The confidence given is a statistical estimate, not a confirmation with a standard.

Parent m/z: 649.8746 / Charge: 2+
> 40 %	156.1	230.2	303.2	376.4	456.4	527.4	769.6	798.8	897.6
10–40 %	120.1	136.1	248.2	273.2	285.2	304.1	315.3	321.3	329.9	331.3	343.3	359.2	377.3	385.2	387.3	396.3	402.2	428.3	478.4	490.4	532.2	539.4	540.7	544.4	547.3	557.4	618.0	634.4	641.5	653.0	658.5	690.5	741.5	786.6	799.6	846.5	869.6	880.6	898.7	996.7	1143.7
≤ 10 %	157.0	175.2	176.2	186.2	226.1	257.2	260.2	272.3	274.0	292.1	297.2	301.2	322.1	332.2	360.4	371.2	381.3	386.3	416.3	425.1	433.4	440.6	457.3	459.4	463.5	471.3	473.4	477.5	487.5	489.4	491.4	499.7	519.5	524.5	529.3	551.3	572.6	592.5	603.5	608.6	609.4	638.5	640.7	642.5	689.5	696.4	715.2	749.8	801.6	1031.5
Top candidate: [TMT6plex]-LLANQQVFH
Assignment confidence: 99%
Calculated mass: 1297.7346 Da; Matched intensity: 35%; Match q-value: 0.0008; From protein: LIM domain and actin-binding protein 1 (LIMA1, Q9UHB6); Location: 403-411; Organism: Homo sapiens; Precursor neutral mass: 1297.735 Da; Cleavage: one end was not made by the enzyme; Order taken from the database: none
Assignments:
120.1: immonium F
156.1: y1
285.2: y2-18
303.2: y2
315.3: a1
329.9: y5^2
343.3: b1
402.2: y3
428.3: a2
456.4: b2
457.3: b2+i
527.4: b3
769.6: b5
869.6: a6
880.6: b6-17
897.6: b6
898.7: b6+i
996.7: b7
1143.7: b8

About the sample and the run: This sample is of Homo sapiens origin. Proteins were cut into peptides with trypsin. MS2 spectra: HCD, acquired on Orbitrap Fusion. Fragment tolerance: 0.5 m/z.